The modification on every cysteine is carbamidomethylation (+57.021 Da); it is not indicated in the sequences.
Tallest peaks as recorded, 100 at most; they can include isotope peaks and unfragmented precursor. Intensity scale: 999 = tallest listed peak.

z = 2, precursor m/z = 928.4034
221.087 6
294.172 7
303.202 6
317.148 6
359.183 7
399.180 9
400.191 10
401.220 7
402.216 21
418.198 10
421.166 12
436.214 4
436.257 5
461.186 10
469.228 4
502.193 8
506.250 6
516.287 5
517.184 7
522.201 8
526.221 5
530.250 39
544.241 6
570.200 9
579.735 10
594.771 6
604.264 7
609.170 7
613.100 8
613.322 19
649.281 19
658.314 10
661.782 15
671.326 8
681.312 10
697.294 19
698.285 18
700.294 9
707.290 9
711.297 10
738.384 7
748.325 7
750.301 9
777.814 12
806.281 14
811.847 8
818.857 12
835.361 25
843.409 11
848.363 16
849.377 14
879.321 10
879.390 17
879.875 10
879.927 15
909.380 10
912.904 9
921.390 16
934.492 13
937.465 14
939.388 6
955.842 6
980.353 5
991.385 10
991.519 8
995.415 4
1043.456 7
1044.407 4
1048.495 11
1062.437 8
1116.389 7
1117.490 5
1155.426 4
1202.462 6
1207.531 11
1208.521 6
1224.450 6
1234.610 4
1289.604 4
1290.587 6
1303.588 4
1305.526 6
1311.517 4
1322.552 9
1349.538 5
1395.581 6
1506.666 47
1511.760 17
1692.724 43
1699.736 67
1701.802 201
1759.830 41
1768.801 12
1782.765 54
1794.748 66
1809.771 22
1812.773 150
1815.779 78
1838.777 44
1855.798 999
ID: YGELADCCTKQEPER (strong)
Intensity explained: 46%; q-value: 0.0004; Organism: Mus musculus; Neutral mass: 1854.792 Da; Specificity: one end was not made by the enzyme; Stretches of unproven order: G2-E3, C7-K10, E12-R15
Ions assigned:
530.250: y4
604.264: y9++
649.281: b6
658.314: y5
661.782: y10++
697.294: y11++
1305.526: y10-NH3
1322.552: y10
1506.666: y12
1692.724: y14
1855.798: parent

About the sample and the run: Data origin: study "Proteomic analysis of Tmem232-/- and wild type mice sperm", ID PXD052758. Sample from Mus musculus. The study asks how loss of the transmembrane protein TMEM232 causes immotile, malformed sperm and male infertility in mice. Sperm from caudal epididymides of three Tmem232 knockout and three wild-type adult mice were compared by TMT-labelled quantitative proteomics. Digestion of the proteins employed trypsin. What were the spectra measured on? timsTOF Pro. Charge deconvolution was applied to those fragments whose charge was readable.